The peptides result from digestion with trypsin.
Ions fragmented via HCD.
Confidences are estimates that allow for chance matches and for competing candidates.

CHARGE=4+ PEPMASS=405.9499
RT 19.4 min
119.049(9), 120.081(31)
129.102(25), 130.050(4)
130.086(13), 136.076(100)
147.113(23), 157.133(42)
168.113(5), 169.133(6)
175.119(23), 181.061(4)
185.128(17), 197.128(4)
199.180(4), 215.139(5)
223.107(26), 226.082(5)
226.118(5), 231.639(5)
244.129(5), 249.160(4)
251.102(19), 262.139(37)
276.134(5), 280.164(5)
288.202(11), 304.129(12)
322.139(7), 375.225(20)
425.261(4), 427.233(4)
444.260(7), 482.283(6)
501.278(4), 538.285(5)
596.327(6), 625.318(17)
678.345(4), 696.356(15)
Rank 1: FQTLYENENGHIR, secure
Mods: none
Error: +0.8 ppm
Backbone bonds with an ion: 6 of 12
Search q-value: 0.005
Neutral mass: 1619.770 Da
Order not shown by the fragments: F1-Q2, T3-E8
Peak annotations: 120.081 -> F immonium | 136.076 -> Y immonium | 175.119 -> y1 | 276.134 -> b2 | 288.202 -> y2 | 425.261 -> y3 | 482.283 -> y4 | 596.327 -> y5